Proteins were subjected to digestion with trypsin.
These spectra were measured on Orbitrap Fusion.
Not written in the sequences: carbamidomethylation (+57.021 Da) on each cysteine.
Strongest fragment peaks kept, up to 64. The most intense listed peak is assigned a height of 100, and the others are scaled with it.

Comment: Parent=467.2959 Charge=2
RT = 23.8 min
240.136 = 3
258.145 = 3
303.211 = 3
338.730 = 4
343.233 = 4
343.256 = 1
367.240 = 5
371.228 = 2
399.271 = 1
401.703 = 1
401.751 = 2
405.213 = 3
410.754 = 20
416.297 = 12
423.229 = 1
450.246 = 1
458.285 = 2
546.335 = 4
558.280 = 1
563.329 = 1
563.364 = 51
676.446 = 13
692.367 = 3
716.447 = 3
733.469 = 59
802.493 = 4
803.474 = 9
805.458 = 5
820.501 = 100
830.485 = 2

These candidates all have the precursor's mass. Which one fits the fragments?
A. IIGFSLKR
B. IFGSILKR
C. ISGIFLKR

ISGIFLKR, listed as C.

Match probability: 0.99
Explained peaks: 240.136 = b3-18 | 258.145 = b3 | 303.211 = y2 | 338.730 = y5^2+ | 343.233 = a4 | 367.240 = y6^2+ | 371.228 = b4 | 399.271 = y3-17 | 401.751 = y7-18^2+ | 405.213 = SGIF internal | 410.754 = y7^2+ | 416.297 = y3 | 546.335 = y4-17 | 563.364 = y4 | 676.446 = y5 | 716.447 = y6-17 | 733.469 = y6 | 802.493 = y7-18 | 803.474 = y7-17 | 820.501 = y7